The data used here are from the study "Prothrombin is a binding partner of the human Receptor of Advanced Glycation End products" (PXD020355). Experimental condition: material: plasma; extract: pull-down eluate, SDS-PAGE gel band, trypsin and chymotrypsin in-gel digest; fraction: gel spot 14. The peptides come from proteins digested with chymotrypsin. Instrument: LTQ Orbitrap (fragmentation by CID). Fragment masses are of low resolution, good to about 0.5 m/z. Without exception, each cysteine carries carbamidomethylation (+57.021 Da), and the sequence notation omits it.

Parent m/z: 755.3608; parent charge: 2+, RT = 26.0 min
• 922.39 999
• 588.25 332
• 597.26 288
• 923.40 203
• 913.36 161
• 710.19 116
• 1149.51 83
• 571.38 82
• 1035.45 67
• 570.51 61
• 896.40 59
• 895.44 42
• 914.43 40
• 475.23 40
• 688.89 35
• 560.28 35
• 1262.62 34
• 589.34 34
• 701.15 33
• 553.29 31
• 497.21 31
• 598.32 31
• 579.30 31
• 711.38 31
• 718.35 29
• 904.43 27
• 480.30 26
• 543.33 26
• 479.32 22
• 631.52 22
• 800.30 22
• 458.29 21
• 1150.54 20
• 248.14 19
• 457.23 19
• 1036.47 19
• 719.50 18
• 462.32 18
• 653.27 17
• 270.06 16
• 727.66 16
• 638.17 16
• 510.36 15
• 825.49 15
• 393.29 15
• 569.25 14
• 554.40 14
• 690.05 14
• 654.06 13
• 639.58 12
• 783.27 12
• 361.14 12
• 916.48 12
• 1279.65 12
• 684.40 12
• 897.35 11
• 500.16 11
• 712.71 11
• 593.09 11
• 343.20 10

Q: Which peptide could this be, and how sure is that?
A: SCINLPDIPHASW 99%

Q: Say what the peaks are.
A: 475.23 b4; 500.16 y4; 560.28 a5; 571.38 b5-NH3; 579.30 y5-H2O; 588.25 b5; 589.34 b5 iso1; 597.26 y5; 598.32 y5 iso1; 710.19 y6; 711.38 y6 iso1; 800.30 b7; 895.44 b8-H2O; 896.40 b8-NH3; 897.35 b8-NH3 iso1; 904.43 y8-H2O; 913.36 b8; 914.43 b8 iso1; 922.39 y8; 923.40 y8 iso1; 1035.45 y9; 1036.47 y9 iso1; 1149.51 y10; 1150.54 y10 iso1; 1262.62 y11

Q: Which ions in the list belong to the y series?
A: y4, y5, y6, y8, y9, y10 and y11.

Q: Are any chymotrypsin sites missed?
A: None present.